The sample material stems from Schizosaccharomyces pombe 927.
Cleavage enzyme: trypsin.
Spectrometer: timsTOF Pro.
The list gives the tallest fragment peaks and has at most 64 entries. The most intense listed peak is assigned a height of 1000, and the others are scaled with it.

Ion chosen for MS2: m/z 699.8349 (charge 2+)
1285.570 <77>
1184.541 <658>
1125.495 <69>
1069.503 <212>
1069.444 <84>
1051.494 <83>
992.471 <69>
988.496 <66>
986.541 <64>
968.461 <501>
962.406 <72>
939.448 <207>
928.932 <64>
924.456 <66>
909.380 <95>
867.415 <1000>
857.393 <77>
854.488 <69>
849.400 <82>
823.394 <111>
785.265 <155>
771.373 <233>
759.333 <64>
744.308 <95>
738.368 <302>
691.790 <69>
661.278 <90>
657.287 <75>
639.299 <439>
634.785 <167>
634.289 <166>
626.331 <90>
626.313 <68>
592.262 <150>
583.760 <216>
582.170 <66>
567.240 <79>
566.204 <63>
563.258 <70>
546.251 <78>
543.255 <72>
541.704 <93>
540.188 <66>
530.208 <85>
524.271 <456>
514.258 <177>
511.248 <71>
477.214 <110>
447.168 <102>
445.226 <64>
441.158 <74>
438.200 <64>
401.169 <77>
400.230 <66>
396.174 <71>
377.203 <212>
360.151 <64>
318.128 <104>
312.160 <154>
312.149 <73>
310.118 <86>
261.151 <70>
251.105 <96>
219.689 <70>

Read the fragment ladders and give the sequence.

The precursor has m/z 699.8349 and charge 2+, which gives a neutral mass of 1397.655 Da.

Reading from the C-terminal end, the y series starts at water plus a proton (19.018):
y? 377.203: +358.185 = a gap that this step does not resolve
y? 524.271: +147.068 = F
y? 639.299: +115.028 = D
y? 738.368: +99.069 = V
y? 867.415: +129.047 = E
y? 968.461: +101.046 = T
y? 1069.503: +101.042 = T
y? 1184.541: +115.038 = D
y? 1285.570: +101.029 = T
Difference between MH+ and the last y ion: 113.09 = L/I

That gives LTDTTEVDF<358.185>; these steps do not settle the rest. Mass does not tell L from I, so L stands for either.

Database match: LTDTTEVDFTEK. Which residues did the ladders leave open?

TEK weighs 358.185, for the gap of 358.185.
The peptide's calculated mass is 1397.656 Da.

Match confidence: confident, 99%
Explained peaks: 312.160 b3-H2O, 318.128 int. TDT, 377.203 y3, 514.258 b5-H2O, 524.271 y4, 583.760 y10-H2O 2+, 634.289 y11-H2O 2+, 634.785 y11-NH3 2+, 639.299 y5, 738.368 y6, 849.400 y7-H2O, 857.393 b8-H2O, 867.415 y7, 968.461 y8, 1051.494 y9-H2O, 1069.503 y9, 1184.541 y10, 1285.570 y11